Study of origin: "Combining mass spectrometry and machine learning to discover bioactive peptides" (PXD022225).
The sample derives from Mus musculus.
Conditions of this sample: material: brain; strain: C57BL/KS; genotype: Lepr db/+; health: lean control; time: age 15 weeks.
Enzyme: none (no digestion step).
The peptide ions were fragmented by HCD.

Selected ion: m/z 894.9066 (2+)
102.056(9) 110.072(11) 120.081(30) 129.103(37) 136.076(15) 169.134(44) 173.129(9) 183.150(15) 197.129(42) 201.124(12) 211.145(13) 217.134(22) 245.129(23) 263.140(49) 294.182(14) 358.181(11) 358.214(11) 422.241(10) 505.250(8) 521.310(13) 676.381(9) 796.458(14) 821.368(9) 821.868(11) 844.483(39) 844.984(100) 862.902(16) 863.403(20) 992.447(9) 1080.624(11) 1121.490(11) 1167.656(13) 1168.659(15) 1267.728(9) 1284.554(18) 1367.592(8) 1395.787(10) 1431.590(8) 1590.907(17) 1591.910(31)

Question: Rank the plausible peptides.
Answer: FPLM[+15.9949]YEENSRENPF
Probability correct: 0.99
Competing matches: none

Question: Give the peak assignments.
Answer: [(263.140, "y2"), (863.403, "y7"), (992.447, "y8"), (1121.490, "y9"), (1284.554, "y10"), (1431.590, "y11"), (821.368, "y13++"), (245.129, "b2"), (358.214, "b3"), (505.250, "b4"), (1367.592, "y11-CH4SO"), (217.134, "a2"), (862.902, "p-CH4SO++"), (358.181, "int(PLM[+15.9949])"), (102.056, "imm. E"), (120.081, "imm. F"), (136.076, "imm. Y"), (821.868, "y13++ isotope")]
Probable co-eluting peptide: VPPVQVSPLIKFGRYS (2+, m/z 894.02): b2 197.129, b3 294.182, b5 521.310, y9 1080.624, y10 1167.656, y14 1590.907